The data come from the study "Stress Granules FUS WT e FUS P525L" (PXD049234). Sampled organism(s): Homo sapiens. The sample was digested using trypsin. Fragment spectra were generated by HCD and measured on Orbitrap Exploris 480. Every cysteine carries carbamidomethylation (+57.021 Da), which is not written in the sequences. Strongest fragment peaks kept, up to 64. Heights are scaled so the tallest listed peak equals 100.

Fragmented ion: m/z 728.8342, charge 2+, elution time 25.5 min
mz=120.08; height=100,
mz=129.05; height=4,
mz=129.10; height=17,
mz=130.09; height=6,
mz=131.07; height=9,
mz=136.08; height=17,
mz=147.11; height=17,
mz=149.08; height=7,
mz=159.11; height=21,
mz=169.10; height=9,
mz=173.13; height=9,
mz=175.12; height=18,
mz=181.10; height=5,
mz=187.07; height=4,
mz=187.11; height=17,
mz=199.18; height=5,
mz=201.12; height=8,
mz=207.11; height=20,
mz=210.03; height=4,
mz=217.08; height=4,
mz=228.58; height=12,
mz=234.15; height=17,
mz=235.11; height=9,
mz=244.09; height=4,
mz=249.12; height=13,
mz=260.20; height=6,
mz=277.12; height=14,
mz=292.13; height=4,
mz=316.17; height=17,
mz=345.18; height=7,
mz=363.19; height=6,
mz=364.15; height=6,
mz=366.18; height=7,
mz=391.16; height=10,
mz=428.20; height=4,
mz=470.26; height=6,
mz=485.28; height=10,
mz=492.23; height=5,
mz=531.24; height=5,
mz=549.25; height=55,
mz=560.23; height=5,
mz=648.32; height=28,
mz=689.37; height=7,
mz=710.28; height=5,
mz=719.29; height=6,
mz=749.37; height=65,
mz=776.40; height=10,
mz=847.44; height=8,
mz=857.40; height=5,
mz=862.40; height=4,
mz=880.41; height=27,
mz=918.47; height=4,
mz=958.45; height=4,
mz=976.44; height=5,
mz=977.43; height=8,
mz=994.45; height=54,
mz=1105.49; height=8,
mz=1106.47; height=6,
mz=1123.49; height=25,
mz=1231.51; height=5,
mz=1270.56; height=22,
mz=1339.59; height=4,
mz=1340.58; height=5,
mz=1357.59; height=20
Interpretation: VSFENMTVGEESK (very high)
PTMs: none; Chemical formula: C61H97N15O24S; Cleavages seen: 12 of 12; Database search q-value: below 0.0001; Source protein: A-kinase anchor protein 9 (AKAP9, Q99996); Residues: 1054-1066; Precursor neutral mass: 1455.654 Da; Residues whose order the peaks leave open: none
Assigned peaks:
120.08: immonium F
129.10: y1-H2O
130.09: y1-NH3
147.11: y1
159.11: a2
169.10: b2-H2O
173.13: internal-TV-CO
187.07: internal-GE
187.11: b2
201.12: internal-TV
207.11: internal-SF-CO
217.08: internal-ES
234.15: y2
235.11: internal-SF
244.09: internal-EN
249.12: internal-FE-CO
277.12: internal-FE
316.17: b3-H2O
345.18: y3-H2O
363.19: y3
364.15: internal-SFE
366.18: y7-H2O++
391.16: internal-FEN
492.23: y4
531.24: y5-H2O
549.25: y5
560.23: b5-NH3
648.32: y6
749.37: y7
862.40: y8-H2O
880.41: y8
976.44: y9-H2O
977.43: y9-NH3
994.45: y9
1105.49: y10-H2O
1106.47: y10-NH3
1123.49: y10
1270.56: y11
1339.59: y12-H2O
1340.58: y12-H2O isotope
1357.59: y12